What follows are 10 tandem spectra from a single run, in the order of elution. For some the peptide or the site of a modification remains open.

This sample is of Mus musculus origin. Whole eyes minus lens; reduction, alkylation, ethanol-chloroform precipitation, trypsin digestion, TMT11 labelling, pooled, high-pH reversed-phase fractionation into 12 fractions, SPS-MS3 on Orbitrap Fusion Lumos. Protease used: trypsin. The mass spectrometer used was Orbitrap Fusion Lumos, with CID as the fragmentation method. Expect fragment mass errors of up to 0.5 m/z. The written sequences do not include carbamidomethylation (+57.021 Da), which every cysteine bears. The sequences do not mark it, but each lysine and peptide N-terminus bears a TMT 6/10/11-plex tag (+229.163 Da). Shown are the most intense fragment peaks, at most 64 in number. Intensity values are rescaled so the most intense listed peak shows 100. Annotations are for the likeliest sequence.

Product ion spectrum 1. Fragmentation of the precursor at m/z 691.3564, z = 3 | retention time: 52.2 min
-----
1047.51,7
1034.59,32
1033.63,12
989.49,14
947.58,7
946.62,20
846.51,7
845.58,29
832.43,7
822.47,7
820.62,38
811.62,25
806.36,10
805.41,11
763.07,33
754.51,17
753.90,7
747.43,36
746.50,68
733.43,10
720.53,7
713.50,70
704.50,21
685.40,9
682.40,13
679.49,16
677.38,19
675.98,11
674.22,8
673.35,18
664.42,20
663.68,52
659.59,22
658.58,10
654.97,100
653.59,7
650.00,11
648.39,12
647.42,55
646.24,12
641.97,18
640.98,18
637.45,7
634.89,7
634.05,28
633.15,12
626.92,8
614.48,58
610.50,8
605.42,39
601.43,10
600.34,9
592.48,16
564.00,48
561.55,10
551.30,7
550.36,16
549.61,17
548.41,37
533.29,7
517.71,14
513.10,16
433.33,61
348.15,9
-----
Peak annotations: 433.33 is y2 +GK | 548.41 is y3 +D | 647.42 is y4 +V | 746.50 is y5 +V | 845.58 is y6 +V | 946.62 is y7 +T | 989.49 is b8 | 564.00 is b9(2+) +H | 614.48 is b10(2+) +T | 713.50 is b12(2+) +VV | 763.07 is b13(2+) +V | 820.62 is b14(2+) +D | 533.29 is y8-H2O(2+) | 605.42 is b10-H2O(2+) | 704.50 is b12-H2O(2+) | 753.90 is b13-H2O(2+) | 811.62 is b14-H2O(2+) | 663.68 is y11(2+) or b11(2+) | 685.40 is parent-H2O(3+) | 648.39 is y4 M+1 | 846.51 is y6 M+1 | 947.58 is y7 M+1
Best candidate: CQGGN[Deamidated]NAGHTVVVDGK
P(correct): 70%
Other candidates: CQ[Deamidated]GGNNAGHTVVVDGK (20%)

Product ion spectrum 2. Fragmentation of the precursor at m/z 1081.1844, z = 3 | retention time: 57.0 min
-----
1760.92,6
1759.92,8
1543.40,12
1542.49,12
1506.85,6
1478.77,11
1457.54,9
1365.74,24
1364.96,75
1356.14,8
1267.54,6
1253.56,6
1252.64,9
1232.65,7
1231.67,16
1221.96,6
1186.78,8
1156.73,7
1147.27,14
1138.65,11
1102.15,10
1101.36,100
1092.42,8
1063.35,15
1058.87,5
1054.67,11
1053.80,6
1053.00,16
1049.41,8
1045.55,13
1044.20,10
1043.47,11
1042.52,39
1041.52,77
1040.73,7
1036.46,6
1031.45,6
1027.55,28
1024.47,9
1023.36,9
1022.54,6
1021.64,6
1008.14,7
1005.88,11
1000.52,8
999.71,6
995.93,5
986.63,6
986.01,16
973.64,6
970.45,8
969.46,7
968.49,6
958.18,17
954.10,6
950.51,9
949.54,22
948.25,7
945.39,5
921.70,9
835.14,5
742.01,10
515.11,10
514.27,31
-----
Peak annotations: 514.27 is y5 | 1041.52 is y11 | 1156.73 is y12 +D | 742.01 is y15(2+) +P[Oxidation]GR | 835.14 is y17(2+) +GE | 1005.88 is y21(2+) | 1147.27 is y24(2+) +PGQ | 986.01 is y31(3+) | 1231.67 is b11 | 1759.92 is b17 | 1101.36 is b21(2+) | 1186.78 is b23(2+) +GN | 1364.96 is b27(2+) | 1457.54 is b29(2+) +GQ | 1024.47 is y11-NH3 | 949.54 is b8 or y20(2+) | 515.11 is y5 M+1 | 1042.52 is y11 M+1 | 1232.65 is b11 M+1 | 1760.92 is b17 M+1
Best candidate: GPP[Oxidation]GPQGLPGQP[Oxidation]GTAGEP[Oxidation]GRDGNPGSDGQPGR
P(correct): 30%
Other candidates: anything else (70%)

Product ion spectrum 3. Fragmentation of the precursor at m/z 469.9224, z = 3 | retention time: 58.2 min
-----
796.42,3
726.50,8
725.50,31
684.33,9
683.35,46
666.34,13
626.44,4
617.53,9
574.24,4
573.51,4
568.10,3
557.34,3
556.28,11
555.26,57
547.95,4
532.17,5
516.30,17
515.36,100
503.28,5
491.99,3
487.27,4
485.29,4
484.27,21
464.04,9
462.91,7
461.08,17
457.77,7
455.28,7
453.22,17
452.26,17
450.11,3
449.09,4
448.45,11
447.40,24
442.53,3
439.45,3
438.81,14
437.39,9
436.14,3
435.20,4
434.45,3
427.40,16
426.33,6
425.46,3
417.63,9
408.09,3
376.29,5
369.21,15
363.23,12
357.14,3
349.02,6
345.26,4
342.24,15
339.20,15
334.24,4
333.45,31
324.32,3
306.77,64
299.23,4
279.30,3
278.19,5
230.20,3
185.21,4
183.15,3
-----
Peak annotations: 369.21 is y3 +GHR | 484.27 is y4 +D | 555.26 is y5 +A | 278.19 is y5(2+) | 683.35 is y6 +Q | 342.24 is y6(2+) | 796.42 is y7 +I | 447.40 is y8(2+) +P | 345.26 is b1 +N[Deamidated] | 515.36 is b3 +GL | 306.77 is b4(2+) +P | 725.50 is b5 +I | 363.23 is b5(2+) | 427.40 is b6(2+) +Q | 617.53 is b10(2+) | 666.34 is y6-NH3 | 464.04 is parent-H2O(3+) | 485.29 is y4 M+1 | 516.30 is b3 M+1 | 556.28 is y5 M+1 | 684.33 is y6 M+1 | 726.50 is b5 M+1
Best candidate: N[Deamidated]GLPIQADGHR
P(correct): 99%
Other candidates: -

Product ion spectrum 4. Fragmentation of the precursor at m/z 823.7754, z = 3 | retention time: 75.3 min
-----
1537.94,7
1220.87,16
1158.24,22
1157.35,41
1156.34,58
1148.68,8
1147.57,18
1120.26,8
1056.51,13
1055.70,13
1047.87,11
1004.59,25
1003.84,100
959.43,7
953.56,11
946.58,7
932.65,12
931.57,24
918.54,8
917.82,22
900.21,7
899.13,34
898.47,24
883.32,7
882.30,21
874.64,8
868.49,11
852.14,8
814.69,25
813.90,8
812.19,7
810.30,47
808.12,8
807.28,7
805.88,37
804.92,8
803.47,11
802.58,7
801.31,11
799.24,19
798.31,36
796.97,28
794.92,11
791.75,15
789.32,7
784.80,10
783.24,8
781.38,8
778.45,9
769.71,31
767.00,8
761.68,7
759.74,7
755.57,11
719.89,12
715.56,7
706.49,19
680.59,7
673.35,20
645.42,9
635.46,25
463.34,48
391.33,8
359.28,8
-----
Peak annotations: 463.34 is y2 +SK | 635.46 is y4 +GD | 706.49 is y5 +A | 874.64 is y7 +PA | 931.57 is y8 +G | 784.80 is y15(2+) | 898.47 is y17(2+) +AR | 1055.70 is y20(2+) +QGE | 359.28 is b1 +E | 673.35 is b4 +QGE | 719.89 is b12(2+) | 1537.94 is b13 +V | 769.71 is b13(2+) | 798.31 is b14(2+) +G | 882.30 is b16(2+) +PA | 917.82 is b17(2+) +A | 1003.84 is b19(2+) +GD | 645.42 is a4 | 932.65 is y8 M+1
Best candidate: EQGEARPSPGLSVGPAAGDSK via the M+1 peak
P(correct): 90%
Other candidates: -

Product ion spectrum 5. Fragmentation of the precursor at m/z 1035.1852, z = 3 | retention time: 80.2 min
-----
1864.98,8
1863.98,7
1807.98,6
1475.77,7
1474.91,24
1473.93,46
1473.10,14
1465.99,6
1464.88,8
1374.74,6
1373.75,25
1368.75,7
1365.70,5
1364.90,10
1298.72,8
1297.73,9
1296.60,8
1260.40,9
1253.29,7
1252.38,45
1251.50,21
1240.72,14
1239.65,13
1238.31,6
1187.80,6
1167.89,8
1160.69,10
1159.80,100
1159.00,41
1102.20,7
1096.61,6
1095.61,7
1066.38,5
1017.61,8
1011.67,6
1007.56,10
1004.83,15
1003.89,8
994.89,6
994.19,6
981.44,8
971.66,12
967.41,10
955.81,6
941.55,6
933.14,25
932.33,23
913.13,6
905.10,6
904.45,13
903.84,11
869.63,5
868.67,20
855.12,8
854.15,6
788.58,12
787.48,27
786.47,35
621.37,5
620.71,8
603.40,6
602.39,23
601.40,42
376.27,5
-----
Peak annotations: 376.27 is y1 +K | 601.40 is y4 +PGA | 1239.65 is y11 | 620.71 is y11(2+) | 1296.60 is y12 +G | 1373.75 is y28(2+) | 1807.98 is b18 | 904.45 is b18(2+) | 933.14 is b19(2+) +G | 981.44 is b20(2+) +P | 1066.38 is b22(2+) +P[Oxidation]G | 1102.20 is b23(2+) +A | 1159.80 is b24(2+) +D | 1252.38 is b26(2+) +GQ | 1011.67 is y9-H2O | 967.41 is b8-H2O | 1095.61 is b10-H2O | 786.47 is y6 or y15(2+) | 1364.90 is b29(2+) or y28-H2O(2+)
Best candidate: GAP[Oxidation]GDRGEAGPPGPAGFAGPP[Oxidation]GADGQPGAK
P(correct): 50%
Other candidates: GAPGDRGEAGPP[Oxidation]GPAGFAGPP[Oxidation]GADGQPGAK (10%); anything else (40%)

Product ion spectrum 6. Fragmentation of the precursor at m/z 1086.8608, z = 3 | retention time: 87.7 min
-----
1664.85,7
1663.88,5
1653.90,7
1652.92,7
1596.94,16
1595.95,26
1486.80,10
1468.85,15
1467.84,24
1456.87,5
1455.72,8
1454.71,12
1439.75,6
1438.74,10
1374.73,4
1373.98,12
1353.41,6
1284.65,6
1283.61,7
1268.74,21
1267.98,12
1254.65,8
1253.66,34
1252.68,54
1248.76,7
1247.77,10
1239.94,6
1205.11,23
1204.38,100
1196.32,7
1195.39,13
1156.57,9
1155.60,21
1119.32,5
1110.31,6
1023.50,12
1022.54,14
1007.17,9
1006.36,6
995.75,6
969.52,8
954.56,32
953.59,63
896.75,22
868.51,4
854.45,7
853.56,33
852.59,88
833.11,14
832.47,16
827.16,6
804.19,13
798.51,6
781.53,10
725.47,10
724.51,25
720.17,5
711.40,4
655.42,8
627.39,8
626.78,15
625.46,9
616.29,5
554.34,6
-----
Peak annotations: 655.42 is y7 | 953.59 is y10 +P[Oxidation]GQ | 1252.68 is y13 +P[Oxidation]GE | 1438.74 is y15 +GE | 804.19 is y17(2+) +PA | 1663.88 is y18 +G | 832.47 is y18(2+) | 896.75 is y19(2+) +Q | 1119.32 is y23(2+) | 1204.38 is y25(2+) +P[Oxidation]G | 1239.94 is y26(2+) +A | 1267.98 is y27(2+) +G | 1486.80 is y32(2+) | 625.46 is b5 | 724.51 is b6 +V | 781.53 is b7 +G | 852.59 is b8 +A | 1022.54 is b10 +P[Oxidation]G | 1467.84 is b14 | 1595.95 is b15 +Q | 798.51 is b15(2+) | 1652.92 is b16 +G | 827.16 is b16(2+) | 725.47 is b6 M+1 | 853.56 is b8 M+1 | 954.56 is y10 M+1 | 1253.66 is y13 M+1 | 1439.75 is y15 M+1 | 1468.85 is b14 M+1 | 1596.94 is b15 M+1 | 1653.90 is b16 M+1 | 1664.85 is y18 M+1
Best candidate: GPP[Oxidation]GAVGAP[Oxidation]GP[Oxidation]QGFQGPAGEP[Oxidation]GEP[Oxidation]GQTGPAGPR
P(correct): 35%
Other candidates: anything else (65%)

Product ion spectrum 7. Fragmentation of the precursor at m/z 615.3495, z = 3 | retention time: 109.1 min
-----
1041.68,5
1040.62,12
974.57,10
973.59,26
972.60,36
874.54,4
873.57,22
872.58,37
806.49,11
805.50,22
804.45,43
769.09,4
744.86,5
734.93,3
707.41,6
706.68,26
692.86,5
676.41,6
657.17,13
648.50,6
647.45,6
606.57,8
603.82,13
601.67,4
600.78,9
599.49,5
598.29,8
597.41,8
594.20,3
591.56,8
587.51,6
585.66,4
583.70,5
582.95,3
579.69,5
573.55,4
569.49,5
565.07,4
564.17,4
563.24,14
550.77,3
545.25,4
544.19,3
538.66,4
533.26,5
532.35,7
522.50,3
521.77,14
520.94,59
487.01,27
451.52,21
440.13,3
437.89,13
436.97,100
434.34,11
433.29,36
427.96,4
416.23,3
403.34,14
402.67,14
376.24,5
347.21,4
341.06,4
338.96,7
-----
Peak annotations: 376.24 is y1 +K | 433.29 is y2 +G | 532.35 is y3 +V | 647.45 is y4 +D | 872.58 is y6 +PQ | 436.97 is y6(2+) | 1040.62 is y8 +PA | 520.94 is y8(2+) | 563.24 is b3 +SVM[Oxidation] | 676.41 is b4 +L | 804.45 is b5 +Q | 451.52 is b6(2+) +P | 972.60 is b7 +A | 487.01 is b7(2+) | 657.17 is b10(2+) +PQD | 706.68 is b11(2+) +V | 734.93 is b12(2+) +G | 434.34 is y2 M+1 | 564.17 is b3 M+1 | 805.50 is b5 M+1 | 873.57 is y6 M+1 | 973.59 is b7 M+1 | 1041.68 is y8 M+1
Best candidate: SVM[Oxidation]LQPAPQDVGK
P(correct): 99%
Other candidates: -
Termini: one end was not made by the enzyme

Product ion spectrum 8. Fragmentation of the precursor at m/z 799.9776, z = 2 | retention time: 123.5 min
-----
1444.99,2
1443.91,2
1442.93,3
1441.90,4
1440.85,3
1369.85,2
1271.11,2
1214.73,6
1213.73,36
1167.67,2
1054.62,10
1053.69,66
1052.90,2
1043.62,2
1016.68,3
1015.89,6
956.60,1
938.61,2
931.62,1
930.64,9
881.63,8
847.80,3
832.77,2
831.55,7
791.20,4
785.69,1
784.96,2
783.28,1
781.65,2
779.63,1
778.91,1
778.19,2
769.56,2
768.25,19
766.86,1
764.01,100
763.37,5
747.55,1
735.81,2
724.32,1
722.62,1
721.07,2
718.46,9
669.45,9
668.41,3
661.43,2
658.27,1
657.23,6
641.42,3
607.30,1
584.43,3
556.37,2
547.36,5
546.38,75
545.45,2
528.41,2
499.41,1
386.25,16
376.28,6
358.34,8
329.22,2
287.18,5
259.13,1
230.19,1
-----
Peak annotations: 376.28 is y1 +K | 546.38 is y3 +P[Oxidation]G | 661.43 is y4 +D | 718.46 is y5 +G | 831.55 is y6 +I | 930.64 is y7 +V | 1213.73 is y10 +P[Oxidation]GI | 287.18 is b1 +G | 386.25 is b2 +V | 556.37 is b4 +P[Oxidation]G | 669.45 is b5 +I | 881.63 is b7 +VI | 938.61 is b8 +G | 1053.69 is b9 +D | 641.42 is a5 | 358.34 is a2 or y1-H2O | 791.20 is parent-H2O(2+) | 547.36 is y3 M+1 | 931.62 is y7 M+1 | 1054.62 is b9 M+1 | 1214.73 is y10 M+1
Best candidate: GVP[Oxidation]GIVIGDP[Oxidation]GK
P(correct): 75%
Other candidates: anything else (25%)

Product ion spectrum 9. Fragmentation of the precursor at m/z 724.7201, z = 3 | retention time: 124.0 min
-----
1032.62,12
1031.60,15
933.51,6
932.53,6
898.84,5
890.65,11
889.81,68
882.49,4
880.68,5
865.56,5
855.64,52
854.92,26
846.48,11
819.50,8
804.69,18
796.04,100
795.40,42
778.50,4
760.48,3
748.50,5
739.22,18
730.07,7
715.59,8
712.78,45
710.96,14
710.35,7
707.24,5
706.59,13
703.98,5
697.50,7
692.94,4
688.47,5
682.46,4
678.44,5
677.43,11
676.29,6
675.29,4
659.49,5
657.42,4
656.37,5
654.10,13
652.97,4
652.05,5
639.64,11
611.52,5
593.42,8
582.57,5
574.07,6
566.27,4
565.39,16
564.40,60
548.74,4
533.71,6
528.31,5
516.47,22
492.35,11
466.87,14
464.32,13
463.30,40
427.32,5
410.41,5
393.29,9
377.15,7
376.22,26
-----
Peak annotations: 376.22 is y1 +K | 463.30 is y2 +S | 564.40 is y3 +T | 677.43 is y4 +L | 778.50 is y5 +T | 865.56 is y6 +S | 819.50 is b6 | 932.53 is b7 +L | 466.87 is b7(2+) | 1031.60 is b8 +V | 516.47 is b8(2+) | 654.10 is b10(2+) +DC | 804.69 is b13(2+) +STL | 854.92 is b14(2+) +T | 760.48 is y5-H2O | 795.40 is b13-H2O(2+) | 377.15 is y1 M+1 | 464.32 is y2 M+1 | 565.39 is y3 M+1 | 678.44 is y4 M+1 | 1032.62 is b8 M+1
Best candidate: AM[Oxidation]GSQVLVDCSTLTSK via the M+1 peak
P(correct): 99%
Other candidates: -

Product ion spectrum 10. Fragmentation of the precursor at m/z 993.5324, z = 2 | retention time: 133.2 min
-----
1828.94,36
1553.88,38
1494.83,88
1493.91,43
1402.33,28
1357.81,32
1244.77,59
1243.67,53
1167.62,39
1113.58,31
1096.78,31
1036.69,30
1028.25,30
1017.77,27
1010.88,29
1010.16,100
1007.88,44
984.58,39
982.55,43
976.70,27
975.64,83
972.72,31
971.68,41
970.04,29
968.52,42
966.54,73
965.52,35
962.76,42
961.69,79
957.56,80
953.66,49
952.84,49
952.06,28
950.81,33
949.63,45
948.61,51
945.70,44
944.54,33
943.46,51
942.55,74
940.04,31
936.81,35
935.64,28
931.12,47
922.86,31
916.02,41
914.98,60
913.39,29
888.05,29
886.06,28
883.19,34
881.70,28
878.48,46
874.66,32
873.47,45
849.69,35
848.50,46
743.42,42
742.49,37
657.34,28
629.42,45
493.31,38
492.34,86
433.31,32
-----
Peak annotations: 433.31 is y2 +GK | 848.50 is y7 | 949.63 is y8 +T | 1243.67 is y10 +MY | 1493.91 is y12 +HI | 492.34 is b2 +FD | 629.42 is b3 +H | 742.49 is b4 +I | 873.47 is b5 +M | 1036.69 is b6 +Y | 493.31 is b2 M+1 | 874.66 is b5 M+1 | 950.81 is y8 M+1
Best candidate: FDHIMYTGSTAVGK via the M+1 peak
P(correct): 85%
Other candidates: anything else (15%)